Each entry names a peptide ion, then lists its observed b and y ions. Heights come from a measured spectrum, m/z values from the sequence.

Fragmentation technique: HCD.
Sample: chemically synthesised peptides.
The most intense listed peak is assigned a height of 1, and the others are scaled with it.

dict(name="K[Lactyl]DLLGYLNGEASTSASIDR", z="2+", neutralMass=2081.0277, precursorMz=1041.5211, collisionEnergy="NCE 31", productMz=np.array([175.119, 290.146, 316.150, 403.230, 429.234, 454.228, 490.262, 542.318, 561.299, 599.340, 648.331, 749.379, 761.375, 762.403, 827.408, 836.411, 840.410, 883.950, 907.448, 954.465, 989.530, 1036.491, 1093.512, 1207.555, 1320.639, 1333.663, 1434.711, 1483.702, 1540.724, 1653.808]), h=np.array([0.556, 0.178, 0.424, 0.059, 1.000, 0.017, 0.285, 0.137, 0.083, 0.058, 0.182, 0.154, 0.086, 0.297, 0.067, 0.239, 0.016, 0.027, 0.370, 0.078, 0.038, 0.205, 0.546, 0.521, 0.297, 0.015, 0.365, 0.173, 0.525, 0.092]), label=["y1", "y2", "b2", "y3", "b3", "y9++", "y4", "b4", "y5", "b5", "y6", "y7", "b14++", "b6", "y16++", "y8", "b16++", "y17++", "y9", "b18++", "b8", "y10", "y11", "y12", "y13", "b12", "b13", "y14", "y15", "y16"])

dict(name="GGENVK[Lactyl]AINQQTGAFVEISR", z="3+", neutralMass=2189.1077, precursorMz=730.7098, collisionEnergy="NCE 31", productMz=np.array([115.050, 175.119, 244.093, 262.151, 302.177, 358.136, 364.682, 375.235, 375.711, 411.229, 421.224, 457.204, 478.246, 490.264, 504.278, 542.275, 603.346, 606.304, 618.323, 656.828, 657.320, 675.344, 720.857, 728.357, 750.414, 821.452, 841.441, 867.463, 878.473, 908.447, 916.997, 955.484, 979.521, 1008.505, 1083.543, 1107.579, 1211.601, 1235.638, 1312.649, 1349.681, 1462.765]), h=np.array([0.156, 0.291, 0.296, 0.271, 0.010, 0.288, 0.016, 0.260, 0.030, 0.020, 0.009, 0.522, 0.034, 0.019, 0.572, 0.033, 0.630, 0.003, 0.019, 0.003, 0.338, 0.048, 0.011, 0.269, 0.620, 0.265, 0.212, 0.032, 1.000, 0.020, 0.017, 0.037, 0.988, 0.002, 0.042, 0.210, 0.002, 0.013, 0.007, 0.106, 0.004]), label=["b2", "y1", "b3", "y2", "y5++", "b4", "b7++", "y3", "y6++", "y7++", "b8++", "b5", "b9++", "y9++", "y4", "b10++", "y5", "b11++", "y11++", "b12++", "b6", "y12++", "b14++", "b7", "y6", "y7", "b8", "y15++", "y8", "b17++", "y16++", "b9", "y9", "b19++", "b10", "y10", "b11", "y11", "b12", "y12", "y13"])

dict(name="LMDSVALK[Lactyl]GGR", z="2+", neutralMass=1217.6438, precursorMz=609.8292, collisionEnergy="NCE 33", productMz=np.array([175.119, 232.140, 245.132, 289.162, 337.203, 360.159, 447.191, 489.278, 546.259, 602.362, 617.296, 673.399, 772.468, 859.500, 974.527, 1105.567]), h=np.array([0.073, 0.018, 0.129, 0.176, 0.007, 0.090, 0.051, 0.206, 0.011, 0.261, 0.012, 0.811, 0.181, 0.330, 1.000, 0.156]), label=["y1", "y2", "b2", "y3", "y6++", "b3", "b4", "y4", "b5", "y5", "b6", "y6", "y7", "y8", "y9", "y10"])

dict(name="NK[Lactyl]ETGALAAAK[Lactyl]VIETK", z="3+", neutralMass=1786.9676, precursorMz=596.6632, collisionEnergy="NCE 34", productMz=np.array([147.113, 248.160, 273.132, 315.166, 377.203, 393.703, 395.239, 444.209, 490.287, 589.356, 673.315, 786.399, 789.472, 857.436, 860.509, 931.546, 1002.583]), h=np.array([0.729, 0.794, 0.161, 0.460, 0.377, 0.129, 0.168, 0.206, 0.640, 0.740, 1.000, 0.553, 0.544, 0.172, 0.689, 0.619, 0.452]), label=["y1", "y2", "b4++", "b2", "y3", "b7++", "y6++", "b3", "y4", "y5", "b6", "b7", "y6", "b8", "y7", "y8", "y9"])

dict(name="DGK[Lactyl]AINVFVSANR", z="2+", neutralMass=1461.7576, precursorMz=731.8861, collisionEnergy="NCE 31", productMz=np.array([173.056, 175.119, 289.162, 360.199, 373.172, 444.209, 447.231, 546.299, 644.830, 671.336, 693.368, 770.404, 792.436, 906.479, 1016.541, 1019.563, 1090.600, 1290.716]), h=np.array([0.294, 0.487, 0.043, 0.019, 1.000, 0.366, 0.231, 0.092, 0.032, 0.064, 0.448, 0.038, 0.178, 0.755, 0.022, 0.305, 0.404, 0.005]), label=["b2", "y1", "y2", "y3", "b3", "b4", "y4", "y5", "b12++", "b6", "y6", "b7", "y7", "y8", "b9", "y9", "y10", "y11"])

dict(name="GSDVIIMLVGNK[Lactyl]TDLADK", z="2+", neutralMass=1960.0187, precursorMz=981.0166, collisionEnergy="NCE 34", productMz=np.array([145.061, 147.113, 260.088, 262.140, 333.177, 359.156, 446.261, 472.240, 561.288, 585.324, 623.338, 662.336, 716.365, 829.449, 862.452, 976.495, 1033.516, 1132.584, 1245.668, 1376.709, 1489.793, 1602.877]), h=np.array([0.034, 0.228, 0.345, 0.216, 0.224, 0.734, 0.332, 0.502, 0.236, 0.251, 0.044, 0.287, 0.260, 0.130, 0.144, 0.222, 1.000, 0.540, 0.444, 0.471, 0.287, 0.088]), label=["b2", "y1", "b3", "y2", "y3", "b4", "y4", "b5", "y5", "b6", "y11++", "y6", "b7", "b8", "y7", "y8", "y9", "y10", "y11", "y12", "y13", "y14"])

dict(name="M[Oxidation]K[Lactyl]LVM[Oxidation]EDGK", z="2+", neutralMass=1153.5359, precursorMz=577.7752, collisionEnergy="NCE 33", productMz=np.array([147.113, 204.134, 319.161, 348.159, 448.204, 461.243, 595.239, 694.308, 807.392, 1007.508]), h=np.array([1.000, 0.472, 0.194, 0.494, 0.143, 0.720, 0.347, 0.534, 0.595, 0.083]), label=["y1", "y2", "y3", "b2", "y4", "b3", "y5", "y6", "y7", "y8"])

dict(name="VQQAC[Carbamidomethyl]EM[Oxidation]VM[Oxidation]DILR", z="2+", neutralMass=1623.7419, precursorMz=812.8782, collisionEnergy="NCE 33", productMz=np.array([175.119, 228.134, 288.203, 356.193, 401.287, 427.230, 663.349, 909.453]), h=np.array([0.628, 0.510, 1.000, 0.216, 0.204, 0.082, 0.108, 0.077]), label=["y1", "b2", "y2", "b3", "y3", "b4", "y5", "y7"])

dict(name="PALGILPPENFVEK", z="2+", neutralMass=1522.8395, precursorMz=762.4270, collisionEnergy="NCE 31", productMz=np.array([147.113, 169.097, 276.155, 282.181, 339.203, 375.224, 452.287, 480.245, 522.292, 536.787, 565.371, 593.329, 636.335, 662.424, 862.430, 959.483, 1002.562, 1072.567, 1149.630, 1242.673, 1426.794]), h=np.array([0.288, 0.443, 0.113, 0.274, 0.505, 0.060, 0.363, 0.034, 0.019, 0.026, 0.131, 0.008, 0.063, 0.007, 0.096, 1.000, 0.036, 0.215, 0.028, 0.044, 0.022]), label=["y1", "b2", "y2", "b3", "b4", "y3", "b5", "y8++", "y4", "y9++", "b6", "y10++", "y5", "b7", "y7", "y8", "b10", "y9", "b11", "y11", "y13"])

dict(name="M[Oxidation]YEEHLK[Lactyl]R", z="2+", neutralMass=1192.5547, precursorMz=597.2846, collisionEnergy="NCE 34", productMz=np.array([175.119, 311.106, 313.193, 375.235, 377.714, 440.149, 442.235, 488.319, 523.767, 569.191, 625.378, 706.250, 754.421, 819.334, 883.463, 1019.450, 1046.526]), h=np.array([0.323, 0.235, 0.163, 0.333, 0.053, 0.224, 0.112, 0.427, 0.205, 0.054, 0.686, 0.065, 0.761, 0.033, 1.000, 0.022, 0.248]), label=["y1", "b2", "y4++", "y2", "y5++", "b3", "y6++", "y3", "y7++", "b4", "y4", "b5", "y5", "b6", "y6", "b7", "y7"])